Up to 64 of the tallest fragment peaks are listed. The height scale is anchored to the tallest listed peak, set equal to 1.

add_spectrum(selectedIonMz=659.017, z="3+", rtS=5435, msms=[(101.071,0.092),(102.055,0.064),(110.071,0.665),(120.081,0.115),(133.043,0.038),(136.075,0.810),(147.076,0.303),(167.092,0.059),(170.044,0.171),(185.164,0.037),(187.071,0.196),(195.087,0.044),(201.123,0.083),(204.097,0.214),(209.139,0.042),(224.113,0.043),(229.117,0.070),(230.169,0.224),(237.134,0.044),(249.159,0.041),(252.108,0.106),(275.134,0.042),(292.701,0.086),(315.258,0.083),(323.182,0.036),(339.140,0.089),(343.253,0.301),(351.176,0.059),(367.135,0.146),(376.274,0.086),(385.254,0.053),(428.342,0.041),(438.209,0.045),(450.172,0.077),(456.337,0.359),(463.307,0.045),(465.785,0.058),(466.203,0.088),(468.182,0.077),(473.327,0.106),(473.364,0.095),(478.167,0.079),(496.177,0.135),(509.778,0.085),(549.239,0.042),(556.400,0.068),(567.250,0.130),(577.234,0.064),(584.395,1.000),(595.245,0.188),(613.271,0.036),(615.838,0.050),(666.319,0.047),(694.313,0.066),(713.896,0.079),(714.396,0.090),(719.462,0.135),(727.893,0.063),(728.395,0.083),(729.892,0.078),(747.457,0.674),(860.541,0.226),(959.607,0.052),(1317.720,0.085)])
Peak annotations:
- 584.395: b3
- 136.075: imm(Y)
- 747.457: b4
- 110.071: imm(H)
- 456.337: b2
- 147.076: y1
- 343.253: b1
- 860.541: b5
- 230.169: tag ion
- 204.097: y2
- 187.071: y2-NH3
- 367.135: int DGGH
- 719.462: a4
- 120.081: imm(F)
- 252.108: int GGH
- 101.071: imm(Q)
- 1317.720: b10
- 201.123: int VE-CO
- 728.395: b11^2 iso1
- 315.258: a1
- 229.117: int VE
- 556.400: a3
- 102.055: imm(E)
- 727.893: b11^2
- 167.092: int GH-CO
- 351.176: int GGHV
- 959.607: b6
- 195.087: int GH
- 237.134: int HV
- 275.134: y3
- 209.139: int HV-CO
- 428.342: a2
Call: (tmt)-LIQYIVEDGGHVFAGQ, 0.99
Organism: Mus musculus
Observed mass: 1974.029 Da
Cleavage: one end was not made by the enzyme

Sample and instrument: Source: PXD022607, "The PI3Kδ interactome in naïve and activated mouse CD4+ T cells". Origin (species): Mus musculus. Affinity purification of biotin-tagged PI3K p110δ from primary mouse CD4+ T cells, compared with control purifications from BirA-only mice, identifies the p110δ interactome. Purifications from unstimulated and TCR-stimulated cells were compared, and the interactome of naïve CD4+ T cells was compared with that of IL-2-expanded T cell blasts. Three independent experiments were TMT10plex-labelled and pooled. The sample: material: CD4+ T cell blasts; extract: streptavidin affinity purification; mixed: p110δ-AviTag vs control pull-down, unstimulated vs TCR-stimulated. The proteins had been digested by trypsin. Instrument = Q Exactive Plus; fragmentation = HCD.